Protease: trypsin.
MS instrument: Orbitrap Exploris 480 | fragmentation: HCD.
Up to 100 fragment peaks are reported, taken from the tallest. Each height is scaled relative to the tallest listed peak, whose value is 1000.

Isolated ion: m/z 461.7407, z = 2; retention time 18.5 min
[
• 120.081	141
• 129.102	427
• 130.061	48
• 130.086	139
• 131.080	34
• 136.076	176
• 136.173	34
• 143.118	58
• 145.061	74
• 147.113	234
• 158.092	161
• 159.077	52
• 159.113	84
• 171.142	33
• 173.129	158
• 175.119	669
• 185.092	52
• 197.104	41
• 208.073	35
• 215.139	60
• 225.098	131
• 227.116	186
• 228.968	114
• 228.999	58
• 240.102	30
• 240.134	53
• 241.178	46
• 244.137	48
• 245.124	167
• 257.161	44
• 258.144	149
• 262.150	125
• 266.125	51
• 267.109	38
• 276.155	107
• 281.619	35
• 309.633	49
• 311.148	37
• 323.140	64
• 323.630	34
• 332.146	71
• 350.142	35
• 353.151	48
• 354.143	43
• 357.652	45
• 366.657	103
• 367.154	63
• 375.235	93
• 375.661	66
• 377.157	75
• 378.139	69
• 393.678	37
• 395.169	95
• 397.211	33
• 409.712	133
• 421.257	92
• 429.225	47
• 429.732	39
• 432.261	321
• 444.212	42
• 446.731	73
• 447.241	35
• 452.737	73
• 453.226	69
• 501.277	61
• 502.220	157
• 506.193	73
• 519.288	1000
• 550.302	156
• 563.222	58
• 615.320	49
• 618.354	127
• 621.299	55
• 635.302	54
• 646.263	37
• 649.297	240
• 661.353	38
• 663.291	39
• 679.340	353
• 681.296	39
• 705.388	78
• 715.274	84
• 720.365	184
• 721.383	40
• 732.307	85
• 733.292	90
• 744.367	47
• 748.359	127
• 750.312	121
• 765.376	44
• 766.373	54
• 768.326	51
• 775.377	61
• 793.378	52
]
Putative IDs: {"SREEFVR": 0.95}
PTMs: none; Formula: C39H63N13O13; Precursor error: +0.0 ppm; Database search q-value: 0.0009; Neutral mass: 921.467 Da
Annotation:
m/z 120.081: immonium F
m/z 158.092: y1-17
m/z 175.119: y1
m/z 227.116: b2-17
m/z 244.137: b2
m/z 257.161: y2-17
m/z 409.712: y6-17^2
m/z 421.257: y3
m/z 452.737: parent-18^2
m/z 453.226: parent-17^2
m/z 502.220: b4
m/z 550.302: y4
m/z 621.299: a5
m/z 649.297: b5
m/z 679.340: y5
m/z 720.365: a6
m/z 748.359: b6